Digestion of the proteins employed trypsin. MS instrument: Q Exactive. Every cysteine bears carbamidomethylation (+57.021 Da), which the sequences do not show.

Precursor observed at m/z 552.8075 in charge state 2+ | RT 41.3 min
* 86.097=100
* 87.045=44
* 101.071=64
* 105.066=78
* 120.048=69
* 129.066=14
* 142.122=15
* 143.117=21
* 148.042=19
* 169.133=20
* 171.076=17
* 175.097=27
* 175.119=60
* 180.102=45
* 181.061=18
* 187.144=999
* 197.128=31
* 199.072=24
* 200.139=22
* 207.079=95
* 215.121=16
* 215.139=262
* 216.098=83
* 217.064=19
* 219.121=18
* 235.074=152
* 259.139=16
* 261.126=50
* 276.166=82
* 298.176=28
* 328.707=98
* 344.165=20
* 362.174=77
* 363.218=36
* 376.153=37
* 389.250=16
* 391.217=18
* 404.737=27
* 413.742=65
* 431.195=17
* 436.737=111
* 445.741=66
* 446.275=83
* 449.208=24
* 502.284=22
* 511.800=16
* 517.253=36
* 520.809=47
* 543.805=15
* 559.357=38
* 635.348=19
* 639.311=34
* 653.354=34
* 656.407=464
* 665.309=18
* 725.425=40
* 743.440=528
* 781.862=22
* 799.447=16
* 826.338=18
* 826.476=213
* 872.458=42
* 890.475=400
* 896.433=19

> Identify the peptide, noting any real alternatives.
TLM[Oxidation]SPLGITR
Match confidence: 99%

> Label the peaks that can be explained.
86.097 L/I immonium, 175.119 y1, 187.144 a2, 197.128 b2-H2O, 207.079 int M[Oxidation]S-CO, 215.139 b2, 217.064 int M[Oxidation]S-H2O, 235.074 int M[Oxidation]S, 259.139 y2-NH3, 261.126 int LM[Oxidation], 276.166 y2, 298.176 b3-CH4SO, 328.707 y6++, 344.165 b3-H2O, 362.174 b3, 363.218 y7-H2O++, 389.250 y3, 413.742 y8-CH4SO++, 431.195 b4-H2O, 436.737 y8-H2O++, 445.741 y8++, 446.275 y4, 449.208 b4, 502.284 y9++, 520.809 prec-CH4SO++, 543.805 prec-H2O++, 559.357 y5, 656.407 y6, 725.425 y7-H2O, 743.440 y7, 826.476 y8-CH4SO, 872.458 y8-H2O, 890.475 y8